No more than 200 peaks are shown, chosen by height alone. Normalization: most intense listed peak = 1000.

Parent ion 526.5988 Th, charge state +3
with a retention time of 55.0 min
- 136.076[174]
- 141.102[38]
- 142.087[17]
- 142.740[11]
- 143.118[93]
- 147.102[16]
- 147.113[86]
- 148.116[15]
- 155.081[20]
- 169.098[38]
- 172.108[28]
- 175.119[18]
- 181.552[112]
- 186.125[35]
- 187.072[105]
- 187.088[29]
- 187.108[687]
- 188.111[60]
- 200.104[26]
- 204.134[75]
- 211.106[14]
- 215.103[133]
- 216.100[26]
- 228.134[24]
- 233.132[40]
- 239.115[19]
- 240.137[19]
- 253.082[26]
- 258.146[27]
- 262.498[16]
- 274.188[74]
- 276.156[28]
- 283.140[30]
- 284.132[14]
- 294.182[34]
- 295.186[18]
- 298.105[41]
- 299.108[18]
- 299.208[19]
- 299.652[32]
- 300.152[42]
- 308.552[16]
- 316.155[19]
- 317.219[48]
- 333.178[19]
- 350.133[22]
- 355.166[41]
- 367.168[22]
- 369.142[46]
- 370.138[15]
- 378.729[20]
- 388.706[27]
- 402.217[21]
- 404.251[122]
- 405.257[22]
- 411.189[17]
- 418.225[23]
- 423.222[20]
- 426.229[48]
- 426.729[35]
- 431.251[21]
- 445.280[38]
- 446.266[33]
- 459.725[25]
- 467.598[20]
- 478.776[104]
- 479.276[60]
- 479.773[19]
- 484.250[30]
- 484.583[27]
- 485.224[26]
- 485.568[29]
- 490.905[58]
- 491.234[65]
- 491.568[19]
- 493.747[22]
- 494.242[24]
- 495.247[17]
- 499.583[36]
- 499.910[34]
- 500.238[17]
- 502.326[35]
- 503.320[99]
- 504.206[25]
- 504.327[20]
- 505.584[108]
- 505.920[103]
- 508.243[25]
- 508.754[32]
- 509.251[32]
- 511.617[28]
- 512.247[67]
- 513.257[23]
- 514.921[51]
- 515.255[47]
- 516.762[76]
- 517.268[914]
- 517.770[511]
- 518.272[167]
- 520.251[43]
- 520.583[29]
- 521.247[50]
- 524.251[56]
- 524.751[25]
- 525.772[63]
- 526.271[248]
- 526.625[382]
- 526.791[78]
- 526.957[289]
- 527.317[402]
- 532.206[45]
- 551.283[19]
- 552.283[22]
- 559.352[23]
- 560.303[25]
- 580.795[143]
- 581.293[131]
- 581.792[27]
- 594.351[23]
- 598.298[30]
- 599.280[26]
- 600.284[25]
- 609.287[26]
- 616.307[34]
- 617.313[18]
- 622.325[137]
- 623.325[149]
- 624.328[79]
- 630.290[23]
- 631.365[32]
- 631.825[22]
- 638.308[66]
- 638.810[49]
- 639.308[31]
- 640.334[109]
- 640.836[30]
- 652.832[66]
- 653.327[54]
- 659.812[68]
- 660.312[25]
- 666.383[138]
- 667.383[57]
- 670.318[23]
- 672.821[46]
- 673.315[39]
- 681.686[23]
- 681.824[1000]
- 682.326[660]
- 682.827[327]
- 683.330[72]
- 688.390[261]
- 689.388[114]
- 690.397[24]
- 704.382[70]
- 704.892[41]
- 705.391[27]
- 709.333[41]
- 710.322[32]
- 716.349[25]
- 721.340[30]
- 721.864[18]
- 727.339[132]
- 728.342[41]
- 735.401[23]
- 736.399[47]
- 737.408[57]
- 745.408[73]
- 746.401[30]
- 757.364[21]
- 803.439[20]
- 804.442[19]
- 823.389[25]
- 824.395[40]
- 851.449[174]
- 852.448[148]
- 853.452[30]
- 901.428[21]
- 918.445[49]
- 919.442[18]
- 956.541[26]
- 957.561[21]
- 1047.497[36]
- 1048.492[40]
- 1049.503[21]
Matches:
* [+57.0215]-KNPDSQYGELIEK (prob. 45%)
* K[+57.0215]NPDSQYGELIEK (prob. 45%)
These differ only in where the modification sits.
From protein: UMP-CMP kinase (Cmpk1, Q9DBP5)
Protein positions: 43-55
Organism: Mus musculus
Assigned peaks for the first candidate: 147.113: y1 +K | 276.156: y2 +E | 502.326: y4 +LI | 631.365: y5 +E | 688.390: y6 +G | 851.449: y7 +Y | 426.229: y7^2+ | 186.125: b1 +[+57.0215]-K | 512.247: b4 +NPD | 599.280: b5 +S | 727.339: b6 +Q | 716.349: b12^2+ | 258.146: y2-H2O | 283.140: b2-NH3 | 494.242: b4-H2O | 709.333: b6-H2O | 710.322: b6-NH3 | 355.166: b6-H2O^2+ | 484.250: a4 | 136.076: immonium Y | 148.116: y1 M+1 | 426.729: y7^2+ M+1 | 689.388: y6 M+1 | 690.397: y6 M+2 | 728.342: b6 M+1 | 852.448: y7 M+1 | 853.452: y7 M+2

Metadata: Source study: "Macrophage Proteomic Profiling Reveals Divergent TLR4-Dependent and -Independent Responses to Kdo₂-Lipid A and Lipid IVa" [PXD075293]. Sample organism: Mus musculus. Conditions of this sample: strain: immortalized bone-marrow-derived macrophages (iBMDM); material: cells; genotype: wild type; treatment: Pam3CSK4 priming then transfected Kdo2-lipid A (double stimulation); time: 6 h priming then 24 h transfection. The enzyme used for digestion was trypsin. Fragmentation: HCD; instrument: LTQ Orbitrap Elite.